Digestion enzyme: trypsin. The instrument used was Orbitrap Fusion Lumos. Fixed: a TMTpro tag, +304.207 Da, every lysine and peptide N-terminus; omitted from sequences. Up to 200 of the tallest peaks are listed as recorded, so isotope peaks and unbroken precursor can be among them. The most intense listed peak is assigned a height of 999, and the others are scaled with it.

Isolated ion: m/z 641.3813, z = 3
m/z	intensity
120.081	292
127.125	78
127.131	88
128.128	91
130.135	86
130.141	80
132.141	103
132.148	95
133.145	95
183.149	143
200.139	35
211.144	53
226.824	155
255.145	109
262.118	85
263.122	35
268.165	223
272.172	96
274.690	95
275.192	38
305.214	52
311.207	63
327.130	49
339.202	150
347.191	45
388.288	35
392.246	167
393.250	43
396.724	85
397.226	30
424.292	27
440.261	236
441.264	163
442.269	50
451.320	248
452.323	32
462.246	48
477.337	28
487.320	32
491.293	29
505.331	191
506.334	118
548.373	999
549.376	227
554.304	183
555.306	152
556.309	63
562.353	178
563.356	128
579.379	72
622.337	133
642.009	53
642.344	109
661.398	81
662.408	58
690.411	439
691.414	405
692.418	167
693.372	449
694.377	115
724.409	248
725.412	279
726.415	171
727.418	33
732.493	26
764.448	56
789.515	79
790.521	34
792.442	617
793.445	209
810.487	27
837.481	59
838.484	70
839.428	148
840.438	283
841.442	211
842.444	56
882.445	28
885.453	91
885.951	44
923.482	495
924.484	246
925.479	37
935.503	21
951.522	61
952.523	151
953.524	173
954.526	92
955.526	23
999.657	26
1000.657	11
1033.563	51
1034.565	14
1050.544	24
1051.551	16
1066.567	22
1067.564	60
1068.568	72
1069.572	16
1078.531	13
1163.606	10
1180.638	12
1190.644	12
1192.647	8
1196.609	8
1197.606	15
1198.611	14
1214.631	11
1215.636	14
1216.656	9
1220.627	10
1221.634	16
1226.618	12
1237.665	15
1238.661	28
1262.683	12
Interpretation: STEAVMPIGALPK
How sure: secure, 99%
Calculated monoisotopic mass: 1921.1204 Da; Intensity explained: 44%; Species: Bdellovibrio bacteriovorus; Observed mass: 1921.122 Da; Peptide ends: one end was not made by the enzyme; Order taken from the database: T2-E3, P7-I8, A10-L11
Ion assignments:
m/z 127.125: reporter
m/z 127.131: reporter
m/z 128.128: reporter
m/z 130.135: reporter
m/z 130.141: reporter
m/z 132.141: reporter
m/z 132.148: reporter
m/z 133.145: reporter
m/z 268.165: internal PIG
m/z 274.690: y2^2
m/z 275.192: y2^2 isotope
m/z 305.214: intact tag
m/z 339.202: internal PIGA
m/z 392.246: b1
m/z 393.250: b1 isotope
m/z 451.320: y1
m/z 452.323: y1 isotope
m/z 548.373: y2
m/z 549.376: y2 isotope
m/z 622.337: b3
m/z 693.372: b4
m/z 694.377: b4 isotope
m/z 732.493: y4
m/z 764.448: a5
m/z 789.515: y5
m/z 790.521: y5 isotope
m/z 792.442: b5
m/z 793.445: b5 isotope
m/z 923.482: b6
m/z 924.484: b6 isotope
m/z 999.657: y7
m/z 1000.657: y7 isotope
m/z 1190.644: b9